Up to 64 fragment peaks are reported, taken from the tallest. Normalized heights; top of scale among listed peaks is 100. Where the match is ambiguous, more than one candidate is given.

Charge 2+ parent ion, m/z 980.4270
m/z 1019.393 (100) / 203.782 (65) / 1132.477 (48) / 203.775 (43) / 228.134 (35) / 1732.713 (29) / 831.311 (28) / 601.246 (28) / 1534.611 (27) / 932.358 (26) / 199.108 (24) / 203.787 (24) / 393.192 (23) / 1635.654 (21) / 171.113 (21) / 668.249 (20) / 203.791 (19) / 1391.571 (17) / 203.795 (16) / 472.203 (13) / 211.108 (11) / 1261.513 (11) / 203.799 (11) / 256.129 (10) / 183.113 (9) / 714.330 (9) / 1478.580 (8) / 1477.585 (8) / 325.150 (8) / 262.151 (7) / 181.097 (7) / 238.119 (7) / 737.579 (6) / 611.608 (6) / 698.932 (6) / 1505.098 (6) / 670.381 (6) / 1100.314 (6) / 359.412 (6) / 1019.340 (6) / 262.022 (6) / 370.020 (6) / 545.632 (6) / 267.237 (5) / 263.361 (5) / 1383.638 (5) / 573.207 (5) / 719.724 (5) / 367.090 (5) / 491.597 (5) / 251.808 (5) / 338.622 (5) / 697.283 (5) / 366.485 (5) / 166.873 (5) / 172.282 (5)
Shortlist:
#1 LNPTGSEEISTYC[+57.0215]DMSR, uncertain, 50%
#2 INPTGSEEISTYC[+57.0215]DMSR, uncertain, 50%
Mass alone cannot separate the I and L versions.
Neutral mass: 1958.839 Da
Peaks accounted for (top candidate):
| m/z | ion |
|---|---|
| 1019.393 | y8 |
| 1132.477 | y9 |
| 228.134 | b2 |
| 1732.713 | y15 |
| 831.311 | y6 |
| 601.246 | internal PTGSEE |
| 1534.611 | y13 |
| 932.358 | y7 |
| 199.108 | internal PT |
| 393.192 | y3 |
| 1635.654 | y14 |
| 171.113 | internal PT-CO |
| 668.249 | y5 |
| 472.203 | internal PTGSE |
| 211.108 | b2-NH3 |
| 1261.513 | y10 |
| 256.129 | internal PTG |
| 1478.580 | y12 M+1 |
| 1477.585 | y12 |
| 262.151 | y2 |
| 181.097 | internal PT-H2O |
| 238.119 | internal PTG-H2O |

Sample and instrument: Enzyme: trypsin. Mass spectrometer used: Q Exactive.